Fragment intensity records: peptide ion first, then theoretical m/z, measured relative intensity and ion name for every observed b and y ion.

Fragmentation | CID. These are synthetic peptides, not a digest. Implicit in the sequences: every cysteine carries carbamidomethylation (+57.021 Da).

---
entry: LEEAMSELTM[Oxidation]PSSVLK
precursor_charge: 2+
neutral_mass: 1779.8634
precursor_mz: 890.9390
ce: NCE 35
mzs: [630.382, 1151.496, 878.465, 777.417, 1207.624, 769.876, 991.549, 1338.664, 834.397, 1120.592, 1004.461, 790.329, 1409.701, 1521.681, 446.297, 1634.765, 443.214, 574.254, 705.354, 661.286, 359.265, 903.413, 372.177, 1422.613, 533.329, 1538.744, 1335.581, 1248.549, 604.316, 260.197, 496.278, 1667.787]
intensities: [100, 32, 16, 15, 11, 10, 9, 8, 7, 6, 5, 5, 4, 4, 4, 3, 3, 3, 3, 2, 2, 2, 2, 2, 2, 2, 1, 1, 1, 1, 1, 1]
annotation: ["y_6+", "b_10+", "y_8+", "y_7+", "y_11+", "y_14++", "y_9+", "y_12+", "y_15++", "y_10+", "b_9+", "b_7+", "y_13+", "b_14+", "y_4+", "b_15+", "b_4+", "b_5+", "y_13++", "b_6+", "y_3+", "b_8+", "b_3+", "b_13+", "y_5+", "y_14+", "b_12+", "b_11+", "y_11++", "y_2+", "y_9++", "y_15+"]

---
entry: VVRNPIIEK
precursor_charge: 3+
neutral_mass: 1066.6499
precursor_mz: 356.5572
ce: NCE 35
mzs: [389.239, 435.264, 340.216, 283.674, 484.798, 300.192, 469.288, 147.113, 199.144, 276.155, 502.324, 396.758, 461.279, 195.123, 235.148, 679.425, 566.341, 599.376, 713.419, 792.509, 178.126, 355.245]
intensities: [100, 38, 37, 35, 19, 14, 11, 4, 4, 3, 2, 2, 1, 1, 1, 1, 1, 1, 1, 1, 1, 1]
annotation: ["y_3+", "y_7++", "b_6++", "b_5++", "y_8++", "y_5++", "b_4+", "y_1+", "b_2+", "y_2+", "y_4+", "b_7++", "b_8++", "y_3++", "b_4++", "b_6+", "b_5+", "y_5+", "y_6+", "b_7+", "b_3++", "b_3+"]

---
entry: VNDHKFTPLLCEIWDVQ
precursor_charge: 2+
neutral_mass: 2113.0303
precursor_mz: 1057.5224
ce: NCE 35
mzs: [934.954, 984.488, 842.416, 1165.636, 877.440, 1272.629, 1567.794, 893.453, 1325.667, 1454.710, 784.401, 949.408, 741.368, 547.251, 594.299, 727.858, 950.967, 1373.677, 1648.840, 939.468, 1753.873, 660.335, 789.378, 1868.900, 466.204, 663.337, 1007.988, 1520.745, 583.322, 1967.968, 470.238, 1175.577, 361.172, 329.146, 1785.899, 1062.492, 1900.926]
intensities: [100, 97, 23, 22, 21, 20, 19, 12, 8, 8, 7, 7, 7, 6, 5, 5, 4, 4, 4, 3, 3, 3, 3, 2, 2, 2, 2, 2, 1, 1, 1, 1, 1, 1, 1, 1, 1]
annotation: ["b_15++", "b_16++", "b_7+", "b_10+", "b_14++", "y_10+", "b_13+", "y_14++", "b_11+", "b_12+", "b_13++", "y_7+", "b_6+", "y_4+", "b_5+", "b_12++", "y_15++", "y_11+", "y_13+", "b_8+", "b_14+", "y_5+", "y_6+", "b_15+", "b_4+", "b_11++", "y_16++", "y_12+", "b_10++", "b_16+", "b_8++", "y_9+", "y_3+", "b_3+", "y_14+", "y_8+", "y_15+"]

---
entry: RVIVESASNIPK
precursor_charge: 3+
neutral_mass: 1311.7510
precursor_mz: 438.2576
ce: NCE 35
mzs: [369.261, 535.304, 558.325, 629.362, 468.329, 244.166, 358.701, 597.372, 299.190, 716.394, 421.740, 378.224, 342.706, 423.222, 471.293, 357.250, 315.184, 529.298, 147.113, 684.404, 478.762, 234.668, 578.832, 185.134, 279.666, 956.516, 256.177, 845.436, 755.441, 842.473, 236.150, 1069.600, 179.128]
intensities: [100, 84, 70, 54, 43, 39, 36, 32, 30, 22, 21, 16, 15, 15, 12, 12, 10, 10, 9, 8, 5, 4, 4, 4, 3, 3, 2, 2, 2, 1, 1, 1, 1]
annotation: ["b_3+", "b_10++", "y_5+", "y_6+", "b_4+", "y_2+", "y_7++", "b_5+", "b_5++", "y_7+", "b_8++", "b_7++", "b_6++", "y_8++", "y_4+", "y_3+", "y_6++", "y_10++", "y_1+", "b_6+", "b_9++", "b_4++", "y_11++", "b_3++", "y_5++", "b_9+", "b_2+", "y_8+", "b_7+", "b_8+", "y_4++", "b_10+", "y_3++"]

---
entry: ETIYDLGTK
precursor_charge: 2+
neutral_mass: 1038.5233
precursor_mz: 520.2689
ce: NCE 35
mzs: [533.293, 696.356, 305.182, 405.224, 418.266, 809.440, 248.160, 231.098, 622.272, 507.245, 344.182, 348.682, 893.425, 147.113, 910.488, 792.377, 735.356]
intensities: [100, 97, 48, 42, 33, 16, 6, 5, 2, 2, 1, 1, 1, 1, 1, 1, 1]
annotation: ["y_5+", "y_6+", "y_3+", "y_7++", "y_4+", "y_7+", "y_2+", "b_2+", "b_5+", "b_4+", "b_3+", "y_6++", "b_8+", "y_1+", "y_8+", "b_7+", "b_6+"]

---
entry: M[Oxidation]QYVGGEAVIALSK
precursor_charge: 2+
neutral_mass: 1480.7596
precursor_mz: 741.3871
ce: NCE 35
mzs: [944.541, 1043.609, 439.165, 1206.673, 538.233, 887.520, 276.101, 531.350, 418.266, 1248.629, 1064.508, 701.456, 951.424, 1135.545, 830.498, 595.254, 347.229, 630.419, 234.145, 781.319, 1335.661, 667.869, 852.356, 652.276, 1334.731, 522.308, 603.840, 444.263, 351.231]
intensities: [100, 54, 36, 35, 28, 16, 14, 11, 11, 10, 9, 9, 8, 5, 5, 5, 5, 4, 3, 3, 3, 3, 2, 1, 1, 1, 1, 1, 1]
annotation: ["y_10+", "y_11+", "b_3+", "y_12+", "b_4+", "y_9+", "b_2+", "y_5+", "y_4+", "b_12+", "b_10+", "y_7+", "b_9+", "b_11+", "y_8+", "b_5+", "y_3+", "y_6+", "y_2+", "b_7+", "b_13+", "y_13++", "b_8+", "b_6+", "y_13+", "y_11++", "y_12++", "y_9++", "y_7++"]

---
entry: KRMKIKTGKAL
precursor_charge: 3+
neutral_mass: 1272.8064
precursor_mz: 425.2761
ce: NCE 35
mzs: [536.345, 571.863, 393.263, 331.234, 329.215, 416.244, 489.303, 245.155, 544.339, 365.745, 443.786, 309.203, 132.102, 203.139, 617.398, 657.423, 573.363, 388.255, 272.673, 472.297, 730.482, 785.518, 943.587, 886.565, 858.577]
intensities: [100, 80, 73, 67, 45, 41, 28, 25, 15, 14, 14, 13, 12, 12, 11, 9, 6, 6, 4, 2, 2, 2, 1, 1, 1]
annotation: ["b_9++", "b_10++", "b_6++", "y_3+", "b_5++", "b_3+", "y_5+", "y_5++", "b_4+", "y_7++", "b_7++", "y_6++", "y_1+", "y_2+", "y_6+", "b_5+", "y_10++", "y_4+", "b_4++", "b_8++", "y_7+", "b_6+", "b_8+", "b_7+", "y_8+"]